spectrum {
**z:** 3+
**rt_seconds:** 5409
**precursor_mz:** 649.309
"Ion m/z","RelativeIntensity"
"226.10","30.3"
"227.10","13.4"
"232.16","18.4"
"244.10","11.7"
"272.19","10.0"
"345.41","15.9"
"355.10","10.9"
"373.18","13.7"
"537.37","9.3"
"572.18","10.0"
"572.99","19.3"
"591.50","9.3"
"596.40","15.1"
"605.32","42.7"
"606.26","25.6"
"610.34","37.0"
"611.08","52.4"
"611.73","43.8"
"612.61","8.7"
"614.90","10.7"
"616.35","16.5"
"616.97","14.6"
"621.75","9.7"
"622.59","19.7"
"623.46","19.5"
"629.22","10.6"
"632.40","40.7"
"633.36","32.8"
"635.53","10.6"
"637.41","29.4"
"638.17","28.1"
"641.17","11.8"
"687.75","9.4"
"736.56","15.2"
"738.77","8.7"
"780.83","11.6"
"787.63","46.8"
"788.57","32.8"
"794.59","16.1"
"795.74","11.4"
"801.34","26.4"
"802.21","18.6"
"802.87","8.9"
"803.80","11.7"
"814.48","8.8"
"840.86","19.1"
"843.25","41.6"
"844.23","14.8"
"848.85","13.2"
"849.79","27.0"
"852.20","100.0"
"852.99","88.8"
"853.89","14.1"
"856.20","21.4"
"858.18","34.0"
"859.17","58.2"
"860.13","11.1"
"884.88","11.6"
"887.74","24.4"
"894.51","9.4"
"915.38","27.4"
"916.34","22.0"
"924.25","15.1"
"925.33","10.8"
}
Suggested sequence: no confident match
Precursor neutral mass: 1944.905 Da

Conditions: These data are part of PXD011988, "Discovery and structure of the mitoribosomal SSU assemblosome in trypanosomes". Sample origin: Trypanosoma brucei brucei TREU927. Recorded for this sample: strain: TREU927; material: affinity-purified mitoribosomal small subunit assembly intermediate. The peptides result from digestion with trypsin. These spectra were measured on LTQ Orbitrap Elite. The fragment scans are low resolution (about ±0.5 m/z).